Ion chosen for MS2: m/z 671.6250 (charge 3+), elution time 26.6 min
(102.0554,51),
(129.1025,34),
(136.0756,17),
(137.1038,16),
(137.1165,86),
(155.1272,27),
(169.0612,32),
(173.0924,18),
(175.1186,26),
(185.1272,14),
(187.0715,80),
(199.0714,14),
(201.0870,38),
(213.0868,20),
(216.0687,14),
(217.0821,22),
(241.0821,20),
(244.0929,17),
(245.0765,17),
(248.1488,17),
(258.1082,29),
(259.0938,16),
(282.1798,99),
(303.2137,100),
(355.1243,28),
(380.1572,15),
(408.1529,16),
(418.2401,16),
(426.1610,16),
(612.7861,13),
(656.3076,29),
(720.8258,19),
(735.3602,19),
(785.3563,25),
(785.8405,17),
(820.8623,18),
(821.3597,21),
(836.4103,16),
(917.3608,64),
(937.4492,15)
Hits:
  EGGEAEESATDTTSETN[Deamidated]KR, confident, 99%
Mods: deamidation on N17
Chemical formula: C77H125N23O40
Precursor error: +3.8 ppm
Intensity explained: 60%
Backbone bonds with an ion: 13 of 18
Source protein: Phosphoprotein associated with glycosphingolipid-enriched microdomains 1 (PAG1, Q9NWQ8)
Position in protein: 275-293
Organism: Homo sapiens
Stretches of unproven order: E1-G2, A9-D11, S14-T16
Ions assigned: a1 at 102.06 | b2-H2O at 169.06 | AT internal at 173.09 | y1 at 175.12 | b2 at 187.07 | ES-H2O internal at 199.07 | EA internal at 201.09 | ES internal at 217.08 | EE-H2O internal at 241.08 | b3 at 244.09 | GEA internal at 258.11 | EE internal at 259.09 | y2 at 303.21 | b4-H2O at 355.12 | y3 at 418.24 | b5-H2O at 426.16 | y11^2 at 612.79 | y12^2 at 656.31 | y13^2 at 720.83 | y6 at 735.36 | y14^2 at 785.36 | y15^2 at 820.86 | y15^2 M+1 at 821.36 | y7 at 836.41 | y8 at 937.45

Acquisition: This one is from Homo sapiens. Experimental condition: material: formalin-fixed paraffin-embedded tumor tissue; clinical group: diffuse large B-cell lymphoma; mixed: patient tumor and super-SILAC cell line standard; extract: tryptic peptides, strong anion exchange fractionation. Digest: trypsin. Dissociation method: HCD.